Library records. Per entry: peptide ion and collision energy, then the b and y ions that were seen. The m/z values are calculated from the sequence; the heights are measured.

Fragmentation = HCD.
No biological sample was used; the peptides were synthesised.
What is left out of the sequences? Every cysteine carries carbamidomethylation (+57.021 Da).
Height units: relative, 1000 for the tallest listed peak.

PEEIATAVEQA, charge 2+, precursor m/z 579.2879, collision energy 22
  218.114:1000 [y2+]
  227.103:60 [b2+]
  347.156:580 [y3+]
  356.145:260 [b3+]
  446.225:230 [y4+]
  469.229:460 [b4+]
  517.262:420 [y5+]
  540.266:460 [b5+]
  618.309:160 [y6+]
  641.314:710 [b6+]
  689.346:60 [y7+]
  712.351:990 [b7+]
  811.420:1000 [b8+]
  940.462:580 [b9+]

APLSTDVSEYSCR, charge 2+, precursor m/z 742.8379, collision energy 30
  169.097:660 [b2+]
  175.119:60 [y1+]
  282.181:270 [b3+]
  335.150:40 [y2+]
  369.213:170 [b4+]
  422.182:120 [y3+]
  470.261:40 [b5+]
  585.245:190 [y4+]
  684.356:60 [b7+]
  707.319:500 [y12++]
  714.288:140 [y5+]
  801.320:720 [y6+]
  900.388:430 [y7+]
  1015.415:420 [y8+]
  1116.463:470 [y9+]
  1203.495:1000 [y10+]
  1316.579:340 [y11+]
  1413.631:10 [y12+]

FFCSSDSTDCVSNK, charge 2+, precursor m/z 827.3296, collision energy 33
  147.113:160 [y1+]
  261.156:260 [y2+]
  295.144:740 [b2+]
  348.188:860 [y3+]
  447.256:260 [y4+]
  455.175:450 [b3+]
  542.207:30 [b4+]
  607.287:520 [y5+]
  629.239:20 [b5+]
  680.261:130 [y12++]
  722.314:310 [y6+]
  744.266:40 [b6+]
  753.795:30 [y13++]
  823.361:290 [y7+]
  910.393:560 [y8+]
  1025.420:420 [y9+]
  1047.372:30 [b9+]
  1112.452:720 [y10+]
  1199.484:1000 [y11+]
  1359.515:670 [y12+]
  1507.546:20 [b13+]

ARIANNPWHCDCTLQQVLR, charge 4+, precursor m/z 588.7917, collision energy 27
  175.119:160 [y1+]
  288.203:130 [y2+]
  320.680:30 [b6++]
  322.198:40 [y5++]
  387.271:200 [y3+]
  445.872:50 [b11+++]
  515.330:500 [y4+]
  526.310:60 [b5+]
  530.775:50 [b9++]
  640.353:120 [b6+]
  643.389:1000 [y5+]
  668.304:330 [b11++]
  737.405:20 [b7+]
  748.320:280 [b12++]
  756.473:70 [y6+]
  798.843:640 [b13++]
  855.385:200 [b14++]
  919.415:80 [b15++]
  923.485:40 [b8+]
  983.444:30 [b16++]
  1060.544:50 [b9+]
  1220.574:30 [b10+]

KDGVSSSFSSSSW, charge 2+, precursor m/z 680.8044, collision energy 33
  205.097:1000 [y1+]
  244.129:140 [b2+]
  292.129:810 [y2+]
  301.151:20 [b3+]
  331.161:50 [b7++]
  379.161:40 [y3+]
  400.219:70 [b4+]
  448.211:20 [b9++]
  466.193:20 [y4+]
  487.251:70 [b5+]
  553.225:40 [y5+]
  574.283:70 [b6+]
  661.315:110 [b7+]
  808.384:130 [b8+]
  895.416:90 [b9+]
  982.448:70 [b10+]
  1069.480:70 [b11+]
  1156.512:90 [b12+]

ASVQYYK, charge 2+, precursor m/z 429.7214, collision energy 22
  147.113:130 [y1+]
  159.076:420 [b2+]
  258.145:30 [b3+]
  301.153:10 [y4++]
  310.176:120 [y2+]
  350.687:420 [y5++]
  386.203:50 [b4+]
  394.203:130 [y6++]
  473.239:270 [y3+]
  549.267:30 [b5+]
  601.298:700 [y4+]
  700.366:1000 [y5+]
  712.330:20 [b6+]
  787.398:600 [y6+]